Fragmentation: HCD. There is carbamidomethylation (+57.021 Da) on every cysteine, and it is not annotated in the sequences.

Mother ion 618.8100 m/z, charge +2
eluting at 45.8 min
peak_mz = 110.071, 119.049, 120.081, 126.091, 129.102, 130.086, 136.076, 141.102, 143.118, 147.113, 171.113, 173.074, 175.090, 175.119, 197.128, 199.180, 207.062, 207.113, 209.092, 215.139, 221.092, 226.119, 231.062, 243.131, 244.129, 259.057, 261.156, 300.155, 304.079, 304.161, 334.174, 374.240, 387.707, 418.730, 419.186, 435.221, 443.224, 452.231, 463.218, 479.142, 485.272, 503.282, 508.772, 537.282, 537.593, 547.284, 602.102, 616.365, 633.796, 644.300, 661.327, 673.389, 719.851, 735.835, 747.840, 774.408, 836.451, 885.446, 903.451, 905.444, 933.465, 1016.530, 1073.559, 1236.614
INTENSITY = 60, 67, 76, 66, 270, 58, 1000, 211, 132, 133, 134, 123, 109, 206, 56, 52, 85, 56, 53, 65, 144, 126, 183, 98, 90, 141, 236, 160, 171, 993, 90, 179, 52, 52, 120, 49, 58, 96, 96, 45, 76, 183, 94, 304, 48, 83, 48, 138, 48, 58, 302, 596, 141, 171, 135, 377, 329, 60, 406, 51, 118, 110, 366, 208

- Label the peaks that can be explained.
  175.119 is y1, 304.161 is y2, 419.186 is y3, 547.284 is y4, 661.327 is y5, 774.408 is y6, 387.707 is y6++, 903.451 is y7, 452.231 is y7++, 1016.530 is y8, 508.772 is y8++, 1073.559 is y9, 537.282 is y9++, 221.092 is b2, 334.174 is b3, 463.218 is b4, 933.465 is b8, 644.300 is y5-NH3, 885.446 is y7-H2O, 443.224 is y7-H2O++, 435.221 is a4, 1236.614 is p, 143.118 is int. GL-CO, 171.113 is int. GL, 244.129 is int. KD, 300.155 is int. GLE, 485.272 is int. ELNK, 136.076 is imm Y

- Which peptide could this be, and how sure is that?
  YGLELNKDER (90%)

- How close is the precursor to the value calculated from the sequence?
  Calculated m/z 618.8146 implies an error of -7.4 ppm.

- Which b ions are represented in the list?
  b2, b3, b4 and b8.